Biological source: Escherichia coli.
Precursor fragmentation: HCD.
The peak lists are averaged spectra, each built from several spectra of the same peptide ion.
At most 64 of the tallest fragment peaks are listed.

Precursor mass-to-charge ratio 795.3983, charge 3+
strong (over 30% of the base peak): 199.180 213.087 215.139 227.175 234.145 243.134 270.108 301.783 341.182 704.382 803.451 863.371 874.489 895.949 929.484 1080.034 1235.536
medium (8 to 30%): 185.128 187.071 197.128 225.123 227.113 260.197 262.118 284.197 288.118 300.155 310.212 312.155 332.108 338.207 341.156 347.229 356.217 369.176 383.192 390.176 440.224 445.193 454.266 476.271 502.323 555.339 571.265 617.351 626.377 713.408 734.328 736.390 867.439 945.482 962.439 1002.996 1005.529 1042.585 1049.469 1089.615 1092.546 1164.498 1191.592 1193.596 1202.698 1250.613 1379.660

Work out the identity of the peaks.
mz,ion
260.197,y2+
502.323,y4+
617.351,y5+
704.382,y6+
803.451,y7+
874.489,y8+
1005.529,y9+
1191.592,y11+
555.339,b4+
626.377,b5+
713.408,b6+
929.484,b8+
1092.546,b9+
1193.596,b10+
1250.613,b11+
1379.660,b12+
270.108,internal TGE-H2O
288.118,internal TGE
332.108,internal SDE
338.207,internal EIL-H2O
356.217,internal EIL
445.193,internal SDEI

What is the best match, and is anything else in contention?
RLWVASTDYTGEMAVSDEILK
Certainty: 99%